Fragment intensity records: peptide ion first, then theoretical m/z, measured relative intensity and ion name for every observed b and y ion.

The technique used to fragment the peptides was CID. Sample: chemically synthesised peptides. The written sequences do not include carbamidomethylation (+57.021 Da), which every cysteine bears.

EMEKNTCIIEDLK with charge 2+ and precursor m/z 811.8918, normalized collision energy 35
260.197/46 [y2] 375.224/15 [y3] 504.266/31 [y4] 518.228/8 [b4] 617.350/62 [y5] 632.271/15 [b5] 682.297/54 [b11^2] 730.435/31 [y6]
733.319/15 [b6] 738.839/15 [b12^2] 747.371/92 [y12^2] 890.465/23 [y7] 991.513/62 [y8] 1006.433/15 [b8] 1105.556/100 [y9] 1119.517/15 [b9]
1233.651/15 [y10] 1248.560/15 [b10] 1362.693/8 [y11] 1363.587/69 [b11] 1476.671/15 [b12]

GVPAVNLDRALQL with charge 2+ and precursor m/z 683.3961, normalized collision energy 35
260.160/8 [y2] 325.187/2 [b4] 373.245/2 [y3] 414.751/3 [y7^2] 424.255/4 [b5] 444.282/1 [y4] 497.277/2 [b10^2] 553.819/14 [b11^2]
600.383/3 [y5] 605.351/100 [y11^2] 617.849/75 [b12^2] 651.382/5 [b7] 715.410/4 [y6] 766.409/2 [b8] 828.494/2 [y7] 922.510/6 [b9]
942.537/6 [y8] 993.548/6 [b10] 1041.605/2 [y9] 1106.632/30 [b11] 1209.695/1 [y11]

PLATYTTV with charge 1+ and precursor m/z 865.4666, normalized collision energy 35
282.181/27 [b3] 320.182/8 [y3] 383.229/38 [b4] 483.245/12 [y4] 546.292/100 [b5] 584.293/31 [y5] 647.340/94 [b6] 655.330/10 [y6]
748.388/65 [b7] 768.414/2 [y7]

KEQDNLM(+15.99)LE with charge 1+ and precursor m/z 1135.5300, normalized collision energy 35
386.203/2 [b3] 408.180/3 [y3] 501.230/36 [b4] 521.264/1 [y4] 615.273/7 [b5] 635.307/4 [y5] 728.357/42 [b6] 750.334/1 [y6]
875.393/28 [b7] 878.392/7 [y7] 988.477/100 [b8] 1007.435/8 [y8]

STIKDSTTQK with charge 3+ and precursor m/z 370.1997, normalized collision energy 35
147.113/3 [y1] 189.087/13 [b2] 275.171/1 [y2] 340.167/2 [y6^2] 376.219/7 [y3] 404.214/6 [y7^2] 460.756/100 [y8^2] 477.267/2 [y4]
481.743/2 [b9^2] 511.280/5 [y9^2] 679.326/1 [y6]

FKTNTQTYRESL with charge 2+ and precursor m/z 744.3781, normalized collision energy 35
276.171/26 [b2] 377.218/7 [b3] 384.698/5 [y6^2] 411.211/2 [b7^2] 491.261/7 [b4] 492.743/1 [b8^2] 499.251/2 [y8^2] 504.278/21 [y4]
556.273/5 [y9^2] 570.793/11 [b9^2] 592.309/6 [b5] 606.796/3 [y10^2] 635.315/31 [b10^2] 667.341/25 [y5] 670.844/46 [y11^2] 678.831/49 [b11^2]
720.367/10 [b6] 768.389/36 [y6] 821.415/3 [b7] 896.447/24 [y7] 984.479/34 [b8] 997.495/28 [y8] 1111.538/42 [y9] 1140.580/5 [b9]
1212.585/100 [y10] 1269.622/3 [b10]

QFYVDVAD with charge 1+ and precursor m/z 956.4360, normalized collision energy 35
419.177/1 [y4] 439.198/10 [b3] 518.246/4 [y5] 538.266/10 [b4] 653.293/27 [b5] 681.309/12 [y6] 752.361/100 [b6] 823.398/70 [b7]

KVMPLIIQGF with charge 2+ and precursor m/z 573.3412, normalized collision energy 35
166.086/4 [y1] 223.108/9 [y2] 228.171/1 [b2] 341.720/5 [b6^2] 351.166/16 [y3] 359.211/36 [b3] 398.262/3 [b7^2] 456.264/1 [b4]
462.291/2 [b8^2] 464.250/70 [y4] 490.802/17 [b9^2] 682.432/100 [b6] 690.419/2 [y6] 787.471/69 [y7] 795.516/37 [b7] 918.512/4 [y8]
923.575/24 [b8] 980.596/9 [b9]

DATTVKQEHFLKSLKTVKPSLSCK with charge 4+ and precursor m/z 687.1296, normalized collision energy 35
288.119/5 [b3] 297.649/2 [y5^2] 307.143/9 [y2] 337.502/2 [b9^3] 346.176/20 [y6^2] 372.698/3 [b7^2] 386.524/2 [b10^3] 389.167/3 [b4]
394.175/11 [y3] 410.223/11 [y7^2] 424.219/2 [b11^3] 437.219/1 [b8^2] 449.927/2 [y12^3] 459.758/3 [y8^2] 466.917/2 [b12^3] 488.235/5 [b5]
492.625/4 [y13^3] 495.928/4 [b13^3] 505.749/31 [b9^2] 507.260/12 [y4] 510.281/14 [y9^2] 530.320/4 [y14^3] 533.623/2 [b14^3] 574.329/11 [y10^2]
576.321/22 [b15^3] 579.283/35 [b10^2] 594.292/16 [y5] 610.004/12 [b16^3] 616.330/17 [b6] 625.029/53 [y16^3] 630.871/16 [y11^2] 635.825/9 [b11^2]
643.026/24 [b17^3] 668.043/15 [y17^3] 674.387/57 [y12^2] 691.344/29 [y6] 699.872/12 [b12^2] 710.729/16 [y18^3] 718.076/11 [b19^3] 738.434/31 [y13^2]
743.388/8 [b13^2] 744.389/7 [b7] 747.086/18 [b20^3] 753.428/69 [y19^3] 784.781/19 [b21^3] 786.451/38 [y20^3] 794.976/49 [y14^2] 799.930/19 [b14^2]
813.792/26 [b22^3] 819.439/23 [y7] 820.133/100 [y21^3] 853.816/35 [y22^3] 863.978/14 [b15^2] 867.135/36 [b23^3] 868.511/34 [y15^2] 873.431/42 [b8]
877.495/6 [y23^3] 914.502/11 [b16^2] 918.508/17 [y8] 937.040/7 [y16^2] 964.036/39 [b17^2] 1001.561/8 [y17^2] 1010.490/11 [b9] 1019.555/17 [y9]
1028.083/16 [b18^2] 1065.591/7 [y18^2] 1076.610/2 [b19^2] 1129.638/3 [y19^2] 1147.650/3 [y10] 1157.559/3 [b10] 1270.643/2 [b11] 1347.766/1 [y12]
1398.738/1 [b12]

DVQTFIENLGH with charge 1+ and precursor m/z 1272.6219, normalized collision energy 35
440.225/12 [y4] 444.209/3 [b4] 569.268/20 [y5] 591.277/7 [b5] 682.352/17 [y6] 704.361/16 [b6] 829.420/20 [y7] 833.404/13 [b7]
930.468/26 [y8] 947.447/13 [b8] 1058.526/5 [y9] 1060.531/100 [b9] 1117.552/20 [b10] 1157.595/29 [y10]

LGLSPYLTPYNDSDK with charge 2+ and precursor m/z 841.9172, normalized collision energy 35
284.197/1 [b3] 349.172/4 [y3] 371.229/18 [b4] 464.199/4 [y4] 468.282/2 [b5] 578.242/7 [y5] 608.280/1 [y10^2] 631.345/12 [b6]
656.806/41 [y11^2] 700.322/9 [y12^2] 741.305/3 [y6] 744.429/29 [b7] 756.864/26 [y13^2] 785.375/10 [y14^2] 939.405/89 [y8] 942.529/1 [b9]
1052.490/24 [y9] 1105.593/1 [b10] 1215.553/6 [y10] 1219.636/1 [b11] 1312.606/100 [y11] 1334.663/4 [b12] 1399.638/5 [y12] 1536.722/2 [b14]

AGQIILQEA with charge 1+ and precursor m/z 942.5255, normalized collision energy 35
370.208/5 [b4] 460.240/3 [y4] 483.293/19 [b5] 573.324/6 [y5] 596.377/35 [b6] 686.408/2 [y6] 724.435/42 [b7] 814.467/2 [y7]
853.478/100 [b8]

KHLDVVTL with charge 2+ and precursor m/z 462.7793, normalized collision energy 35
132.102/2 [y1] 233.150/65 [y2] 247.640/2 [b4^2] 266.161/6 [b2] 332.218/15 [y3] 346.708/6 [b6^2] 379.245/19 [b3] 397.232/83 [b7^2]
398.732/2 [y7^2] 431.286/8 [y4] 494.272/6 [b4] 546.313/7 [y5] 593.341/27 [b5] 659.397/5 [y6] 692.409/100 [b6] 793.457/31 [b7]
796.456/2 [y7]